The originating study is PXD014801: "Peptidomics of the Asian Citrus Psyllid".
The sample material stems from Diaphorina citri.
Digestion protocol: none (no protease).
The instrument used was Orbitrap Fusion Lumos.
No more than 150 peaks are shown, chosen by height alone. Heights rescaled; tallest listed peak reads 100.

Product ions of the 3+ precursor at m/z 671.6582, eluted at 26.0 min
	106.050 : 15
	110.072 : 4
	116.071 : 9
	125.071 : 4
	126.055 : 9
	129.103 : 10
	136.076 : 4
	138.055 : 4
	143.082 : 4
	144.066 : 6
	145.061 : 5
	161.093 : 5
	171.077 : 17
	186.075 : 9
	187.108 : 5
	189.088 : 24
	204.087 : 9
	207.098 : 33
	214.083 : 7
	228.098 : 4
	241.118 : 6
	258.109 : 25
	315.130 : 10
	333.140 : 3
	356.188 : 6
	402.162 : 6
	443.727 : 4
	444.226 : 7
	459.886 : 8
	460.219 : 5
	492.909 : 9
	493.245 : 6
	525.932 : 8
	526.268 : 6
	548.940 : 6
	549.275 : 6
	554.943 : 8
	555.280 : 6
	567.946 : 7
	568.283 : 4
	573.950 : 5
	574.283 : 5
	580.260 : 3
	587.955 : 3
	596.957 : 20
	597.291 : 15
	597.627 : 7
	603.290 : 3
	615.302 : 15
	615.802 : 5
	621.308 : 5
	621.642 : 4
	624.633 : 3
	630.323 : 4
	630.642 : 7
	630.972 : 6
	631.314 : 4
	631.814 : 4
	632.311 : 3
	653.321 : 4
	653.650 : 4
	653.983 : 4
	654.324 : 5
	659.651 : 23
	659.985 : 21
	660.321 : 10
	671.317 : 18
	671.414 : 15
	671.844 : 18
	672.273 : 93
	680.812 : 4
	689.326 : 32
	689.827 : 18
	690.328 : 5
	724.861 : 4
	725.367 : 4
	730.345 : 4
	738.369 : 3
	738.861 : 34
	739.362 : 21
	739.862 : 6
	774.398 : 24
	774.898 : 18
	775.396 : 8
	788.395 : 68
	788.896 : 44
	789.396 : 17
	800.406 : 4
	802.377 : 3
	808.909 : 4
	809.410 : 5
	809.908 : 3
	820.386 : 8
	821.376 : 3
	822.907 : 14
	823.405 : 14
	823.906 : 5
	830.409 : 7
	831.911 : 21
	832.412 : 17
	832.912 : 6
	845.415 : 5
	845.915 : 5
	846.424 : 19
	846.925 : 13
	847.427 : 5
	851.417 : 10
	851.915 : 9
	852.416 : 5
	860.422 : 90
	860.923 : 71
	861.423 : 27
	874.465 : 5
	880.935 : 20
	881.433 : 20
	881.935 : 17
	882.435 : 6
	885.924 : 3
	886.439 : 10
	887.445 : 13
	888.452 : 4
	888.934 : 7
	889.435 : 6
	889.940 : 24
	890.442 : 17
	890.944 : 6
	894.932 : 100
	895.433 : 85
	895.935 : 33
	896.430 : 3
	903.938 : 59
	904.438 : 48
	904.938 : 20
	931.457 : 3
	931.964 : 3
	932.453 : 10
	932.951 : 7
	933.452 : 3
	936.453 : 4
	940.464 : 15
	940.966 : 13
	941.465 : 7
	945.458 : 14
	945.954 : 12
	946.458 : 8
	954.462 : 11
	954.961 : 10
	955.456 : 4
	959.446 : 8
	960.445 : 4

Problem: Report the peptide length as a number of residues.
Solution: Its length is 18 residues.

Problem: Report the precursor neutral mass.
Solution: Result 2011.953 Da; calc: (m/z − 1.00728) × 3.

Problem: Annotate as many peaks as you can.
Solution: 106.05 y1, 145.06 internal-SG, 187.11 internal-VS, 189.09 y2-18, 207.10 y2, 333.14 y4-18, 630.32 b5, 631.81 b10^2, 632.31 b10^2 iso1, 680.81 b11-17^2, 689.33 b11^2, 689.83 b11^2 iso1, 690.33 b11^2 iso2, 730.35 b12-17^2, 738.86 b12^2, 739.36 b12^2 iso1, 739.86 b12^2 iso2, 788.40 b13^2, 788.90 b13^2 iso1, 789.40 b13^2 iso2, 822.91 b14-18^2, 823.41 b14-18^2 iso1, 823.91 b14-18^2 iso2, 830.41 b7, 831.91 b14^2, 832.41 b14^2 iso1, 832.91 b14^2 iso2, 851.42 b15-18^2, 851.92 b15-18^2 iso1, 852.42 b15-18^2 iso2, 860.42 b15^2, 860.92 b15^2 iso1, 861.42 b15^2 iso2, 894.93 b16-18^2, 895.43 b16-18^2 iso1, 895.94 b16-18^2 iso2, 896.43 b16-18^2 iso3, 903.94 b16^2, 904.44 b16^2 iso1, 904.94 b16^2 iso2, 931.46 a8, 945.46 b17-18^2, 945.95 b17-18^2 iso1, 946.46 b17-18^2 iso2, 954.46 b17^2, 954.96 b17^2 iso1, 955.46 b17^2 iso2, 959.45 b8, 960.45 b8 iso1

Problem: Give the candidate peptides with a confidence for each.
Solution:
1) SREKEAEEFRDVVSGSTS [firm]

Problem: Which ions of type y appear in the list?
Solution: y1 and y2.

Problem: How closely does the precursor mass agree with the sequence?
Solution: Expected m/z 671.6555; deviation +4.0 ppm.

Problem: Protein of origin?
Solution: NADH dehydrogenase [ubiquinone] 1 beta subcomplex subunit 5, mitochondrial (LOC103508853, A0A3Q0IS94), residues 175 to 192.